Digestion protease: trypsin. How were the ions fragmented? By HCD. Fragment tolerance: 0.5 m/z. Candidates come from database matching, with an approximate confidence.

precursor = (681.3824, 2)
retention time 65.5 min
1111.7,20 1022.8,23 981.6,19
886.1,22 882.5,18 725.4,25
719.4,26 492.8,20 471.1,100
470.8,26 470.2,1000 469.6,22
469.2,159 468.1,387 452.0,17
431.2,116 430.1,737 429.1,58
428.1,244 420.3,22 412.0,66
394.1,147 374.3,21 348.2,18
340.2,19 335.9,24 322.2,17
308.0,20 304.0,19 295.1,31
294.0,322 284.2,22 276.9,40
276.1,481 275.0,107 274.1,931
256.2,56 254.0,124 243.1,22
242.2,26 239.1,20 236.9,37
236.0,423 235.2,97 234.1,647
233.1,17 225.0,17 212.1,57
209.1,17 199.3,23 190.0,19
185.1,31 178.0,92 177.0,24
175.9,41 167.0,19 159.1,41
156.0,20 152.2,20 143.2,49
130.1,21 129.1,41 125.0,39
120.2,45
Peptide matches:
1. PNKALITGFWSK (highly likely, 90%)
Modified residues: none
Molecular formula: C65H100N16O16
Precursor error: -0.1 ppm
Residues whose order the peaks leave open: P1-N2, K3-I6, T7-F9, S11-K12
Assigned peaks:
  120.2 immonium F
  129.1 y1-H2O
  159.1 immonium W
  212.1 b2
  234.1 y2
  394.1 b4-NH3
  420.3 y3
  725.4 y6
  1111.7 b10-NH3